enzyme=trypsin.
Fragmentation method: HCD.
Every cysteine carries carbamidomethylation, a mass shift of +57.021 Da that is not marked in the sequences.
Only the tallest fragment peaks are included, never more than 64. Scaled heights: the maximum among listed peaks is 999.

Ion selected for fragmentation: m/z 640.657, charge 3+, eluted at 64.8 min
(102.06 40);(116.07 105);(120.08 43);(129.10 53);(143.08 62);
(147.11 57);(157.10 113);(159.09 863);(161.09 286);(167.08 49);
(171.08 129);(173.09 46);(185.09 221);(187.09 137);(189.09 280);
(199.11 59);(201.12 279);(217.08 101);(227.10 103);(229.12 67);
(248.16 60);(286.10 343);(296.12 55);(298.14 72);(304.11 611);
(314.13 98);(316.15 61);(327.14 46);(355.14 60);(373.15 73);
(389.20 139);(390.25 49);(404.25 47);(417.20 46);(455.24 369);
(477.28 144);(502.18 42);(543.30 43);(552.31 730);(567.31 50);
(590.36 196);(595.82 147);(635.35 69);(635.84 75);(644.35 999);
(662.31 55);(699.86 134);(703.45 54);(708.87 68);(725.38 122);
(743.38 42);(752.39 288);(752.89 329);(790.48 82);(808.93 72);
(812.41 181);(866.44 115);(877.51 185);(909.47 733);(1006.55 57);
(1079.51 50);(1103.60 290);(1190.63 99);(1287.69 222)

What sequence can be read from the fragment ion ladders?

In neutral form, the 3+ precursor at m/z 640.657 has a mass of 1918.949 Da.

y series | from C-terminus | start H2O + H+ (19.018):
y1 147.11: +128.09 = K
y3 390.25: +243.14 = maybe D + K, or R + S; order not shown
y4 477.28: +87.03 = S
y5 590.36: +113.08 = L/I
y6 703.45: +113.09 = L/I
y7 790.48: +87.03 = S
y8 877.51: +87.03 = S
y9 1006.55: +129.04 = E
y10 1103.60: +97.05 = P
y11 1190.63: +87.03 = S
y12 1287.69: +97.06 = P
The gap from the last y ion to the whole peptide (MH+) is 632.27, which corresponds to a stretch of undetermined residues

b ladder from the N-terminus, baseline proton = 1.007:
b2 189.09: +188.08 = maybe S + T; order not shown
b3 304.11: +115.02 = D
b4 417.20: +113.09 = L/I

Joining the ladders at b 417.20 and y 1287.69: 216.07 = maybe D + T, or E + S; order not shown

From these steps alone: [188.08]DL[216.07]PSPESSLLS[243.14]K. L is written for L/I.

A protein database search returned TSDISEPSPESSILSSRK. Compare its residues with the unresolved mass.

188.08 = TS (calculated 188.080)
216.07 = SE (calculated 216.075)
243.14 = SR (calculated 243.133)
Peptide mass: 1918.948 Da (calculated).

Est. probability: 99%
Matched peaks:
- y1, 147.11
- y3, 390.25
- y4, 477.28
- y5, 590.36
- y6, 703.45
- y7, 790.48
- y8, 877.51
- y9, 1006.55
- y10, 1103.60
- y10^2+, 552.31
- y11, 1190.63
- y11^2+, 595.82
- y12, 1287.69
- y12^2+, 644.35
- y13^2+, 708.87
- y14^2+, 752.39
- y15^2+, 808.93
- y16^2+, 866.44
- b2, 189.09
- b3, 304.11
- b4, 417.20
- y1-H2O, 129.10
- y10-H2O^2+, 543.30
- y12-H2O^2+, 635.35
- y13-H2O^2+, 699.86
- y14-H2O^2+, 743.38
- b2-H2O, 171.08
- b3-H2O, 286.10
- a2, 161.09
- a4, 389.20
- int PS-CO, 157.10
- int PS-H2O, 167.08
- int PS, 185.09
- int EP-CO, 199.11
- int IS, 201.12
- int SE, 217.08
- int EP, 227.10
- int DI, 229.12
- int SEP-H2O, 296.12
- int SDI-H2O, 298.14
- int SEP, 314.13
- int SDI, 316.15
- immonium E, 102.06
- y12-H2O^2+ 13C, 635.84
- y14^2+ 13C, 752.89